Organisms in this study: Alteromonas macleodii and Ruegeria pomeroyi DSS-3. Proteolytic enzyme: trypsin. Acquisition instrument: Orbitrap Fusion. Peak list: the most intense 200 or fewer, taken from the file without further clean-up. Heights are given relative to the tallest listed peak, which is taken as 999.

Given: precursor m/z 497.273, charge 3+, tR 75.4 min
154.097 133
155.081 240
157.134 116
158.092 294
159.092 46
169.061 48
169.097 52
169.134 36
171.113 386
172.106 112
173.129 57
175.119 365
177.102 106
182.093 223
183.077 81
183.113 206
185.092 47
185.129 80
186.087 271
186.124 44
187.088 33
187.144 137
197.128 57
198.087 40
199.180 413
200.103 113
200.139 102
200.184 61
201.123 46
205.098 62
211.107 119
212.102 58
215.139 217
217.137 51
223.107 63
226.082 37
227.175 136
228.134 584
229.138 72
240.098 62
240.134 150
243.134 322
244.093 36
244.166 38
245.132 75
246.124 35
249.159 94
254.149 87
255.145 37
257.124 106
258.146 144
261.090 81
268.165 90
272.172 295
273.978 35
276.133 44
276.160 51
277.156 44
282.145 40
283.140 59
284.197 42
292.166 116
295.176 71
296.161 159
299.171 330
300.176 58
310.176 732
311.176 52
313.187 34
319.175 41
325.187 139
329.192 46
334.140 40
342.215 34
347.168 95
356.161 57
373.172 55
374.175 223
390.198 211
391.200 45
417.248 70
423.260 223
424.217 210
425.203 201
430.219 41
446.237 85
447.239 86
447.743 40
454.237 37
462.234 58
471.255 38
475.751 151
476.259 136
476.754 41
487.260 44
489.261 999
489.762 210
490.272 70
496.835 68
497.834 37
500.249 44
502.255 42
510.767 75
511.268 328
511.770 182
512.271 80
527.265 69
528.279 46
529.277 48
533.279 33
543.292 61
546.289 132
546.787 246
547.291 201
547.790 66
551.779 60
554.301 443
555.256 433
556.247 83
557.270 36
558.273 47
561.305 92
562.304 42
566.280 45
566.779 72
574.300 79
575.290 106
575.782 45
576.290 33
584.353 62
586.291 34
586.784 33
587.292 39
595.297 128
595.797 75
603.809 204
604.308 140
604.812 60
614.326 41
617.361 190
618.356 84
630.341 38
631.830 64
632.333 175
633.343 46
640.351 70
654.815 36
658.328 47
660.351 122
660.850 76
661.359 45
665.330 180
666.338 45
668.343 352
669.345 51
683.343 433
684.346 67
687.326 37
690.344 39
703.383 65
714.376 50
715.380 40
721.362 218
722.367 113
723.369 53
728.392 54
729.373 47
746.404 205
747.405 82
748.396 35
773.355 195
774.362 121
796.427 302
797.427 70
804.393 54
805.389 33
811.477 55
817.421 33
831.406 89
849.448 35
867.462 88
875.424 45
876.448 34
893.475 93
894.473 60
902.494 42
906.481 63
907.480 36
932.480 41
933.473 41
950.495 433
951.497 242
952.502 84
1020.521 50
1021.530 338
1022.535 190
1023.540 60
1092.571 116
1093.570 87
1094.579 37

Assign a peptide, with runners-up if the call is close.
GILNAAGFEKVNEK 99%

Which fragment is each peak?
171.113 is b2; 187.088 is y3-NH3^2+; 257.124 is int. NAA; 258.146 is y2-H2O; 276.133 is int. AGF; 284.197 is b3; 299.171 is int. LNA; 300.176 is int. LNA M+1; 334.140 is int. GFE; 342.215 is int. KVN; 373.172 is y3-NH3; 390.198 is y3; 391.200 is y3 M+1; 447.239 is y7^2+; 447.743 is y7^2+ M+1; 462.234 is int. GFEK; 471.255 is y4-H2O; 475.751 is y8^2+; 489.261 is y4; 511.268 is y9^2+; 511.770 is y9^2+ M+1; 512.271 is y9^2+ M+2; 546.787 is y10^2+; 547.291 is y10^2+ M+1; 547.790 is y10^2+ M+2; 595.297 is y11-NH3^2+; 595.797 is y11-NH3^2+ M+1; 603.809 is y11^2+; 604.308 is y11^2+ M+1; 604.812 is y11^2+ M+2; 617.361 is y5; 660.351 is y12^2+; 660.850 is y12^2+ M+1; 728.392 is y6-H2O; 729.373 is y6-NH3; 746.404 is y6; 747.405 is y6 M+1; 876.448 is y7-NH3; 893.475 is y7; 894.473 is y7 M+1; 932.480 is y8-H2O; 950.495 is y8; 951.497 is y8 M+1; 952.502 is y8 M+2; 1021.530 is y9; 1022.535 is y9 M+1; 1023.540 is y9 M+2; 1092.571 is y10; 1093.570 is y10 M+1; 1094.579 is y10 M+2
Looks chimeric with: QALEMLYK [z=2] - 200.103 is b2; 310.176 is y2; 313.187 is b3; 423.260 is y3; 554.301 is y4; 683.343 is y5; 796.427 is y6; 867.462 is y7